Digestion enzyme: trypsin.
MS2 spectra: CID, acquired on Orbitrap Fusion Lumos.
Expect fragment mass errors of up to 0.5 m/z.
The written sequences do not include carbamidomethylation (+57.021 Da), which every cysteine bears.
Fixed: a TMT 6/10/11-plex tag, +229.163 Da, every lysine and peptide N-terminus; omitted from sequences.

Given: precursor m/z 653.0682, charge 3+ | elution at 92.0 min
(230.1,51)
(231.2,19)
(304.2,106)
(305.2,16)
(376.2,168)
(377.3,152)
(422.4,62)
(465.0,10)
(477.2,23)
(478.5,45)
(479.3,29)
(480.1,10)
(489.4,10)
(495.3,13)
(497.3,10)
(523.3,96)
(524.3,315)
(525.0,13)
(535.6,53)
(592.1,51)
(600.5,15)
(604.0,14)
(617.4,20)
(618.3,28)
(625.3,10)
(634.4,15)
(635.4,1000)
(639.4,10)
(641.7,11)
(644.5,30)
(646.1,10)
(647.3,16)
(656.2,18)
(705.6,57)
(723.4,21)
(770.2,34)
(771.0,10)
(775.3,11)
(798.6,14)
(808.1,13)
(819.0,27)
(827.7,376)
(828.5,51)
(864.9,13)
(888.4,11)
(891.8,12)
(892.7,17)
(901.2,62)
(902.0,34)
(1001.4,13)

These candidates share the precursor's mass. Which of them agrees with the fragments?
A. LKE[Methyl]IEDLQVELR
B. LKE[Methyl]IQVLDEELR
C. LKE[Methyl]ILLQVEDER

Answer C: LKE[Methyl]ILLQVEDER.

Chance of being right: 0.90
Fragment matches: y2 at 304.2; b3^2 at 422.4; b5^2 at 535.6; b6^2 at 592.1; b8^2 at 705.6; b9^2 at 770.2; b10^2 at 827.7